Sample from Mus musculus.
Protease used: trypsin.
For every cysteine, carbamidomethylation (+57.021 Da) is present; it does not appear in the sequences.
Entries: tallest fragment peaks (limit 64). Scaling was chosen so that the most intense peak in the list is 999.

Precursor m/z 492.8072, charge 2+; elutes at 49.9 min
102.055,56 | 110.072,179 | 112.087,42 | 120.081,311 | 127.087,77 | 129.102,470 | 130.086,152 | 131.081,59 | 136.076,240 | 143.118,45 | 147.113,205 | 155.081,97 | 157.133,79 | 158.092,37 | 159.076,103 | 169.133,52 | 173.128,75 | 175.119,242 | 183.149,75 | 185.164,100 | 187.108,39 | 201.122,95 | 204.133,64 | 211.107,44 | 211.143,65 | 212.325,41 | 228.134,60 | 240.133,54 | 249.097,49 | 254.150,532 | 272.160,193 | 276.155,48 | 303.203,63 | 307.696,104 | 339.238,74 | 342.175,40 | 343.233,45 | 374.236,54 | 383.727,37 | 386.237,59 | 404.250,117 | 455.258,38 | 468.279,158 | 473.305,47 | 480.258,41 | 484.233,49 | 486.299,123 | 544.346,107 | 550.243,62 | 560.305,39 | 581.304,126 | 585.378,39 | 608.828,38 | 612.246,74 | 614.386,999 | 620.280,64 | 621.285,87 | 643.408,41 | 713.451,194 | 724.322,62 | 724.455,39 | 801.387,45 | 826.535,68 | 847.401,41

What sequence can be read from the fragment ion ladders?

The neutral mass is 983.600 Da for the 2+ precursor at m/z 492.8072.

y series, read from the C-terminus, beginning at water plus a proton (19.018):
y1 147.113: +128.095 = K
y2 276.155: +129.042 = E
y3 404.250: +128.095 = K
y5 614.386: +210.136 = a mass that would fit L/I + P
y6 713.451: +99.065 = V
y7 826.535: +113.084 = L/I
What is left from the last y ion to MH+: 158.07 = a mass that would fit A + S, or G + T

b series, N-terminal end first, starting from the mass of a proton (1.007):
b2 159.076: +158.069 = a mass that would fit A + S, or G + T
b3 272.160: +113.084 = L/I
b5 468.279: +196.119 = a mass that would fit P + V

The complement of y 614.386 lies 97.05 from b 468.279: P
The complement of y 404.250 lies 113.09 from b 468.279: L/I

Combined: {158.069}LVPLKEK. These steps give only the mass of each gap. Leu and Ile weigh the same, so both are written L.

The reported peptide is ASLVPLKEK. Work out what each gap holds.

AS accounts for the 158.069 gap (calc. 158.069).
The whole peptide comes to 983.602 Da, against 983.600 measured.

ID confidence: very high, 99%
Peak identities: y5 = 614.386; b3-H2O = 254.150; y1-H2O = 129.102; y1 = 147.113; y6 = 713.451; b3 = 272.160; b5 = 468.279; y1-NH3 = 130.086; y3 = 404.250; y5^2 = 307.696; b2 = 159.076; SL internal = 201.122; SL-CO internal = 173.128; PL-CO internal = 183.149; PLK internal = 339.238; y7 = 826.535; PL internal = 211.143; y3-H2O = 386.237; a2 = 131.081; immonium E = 102.055; y2 = 276.155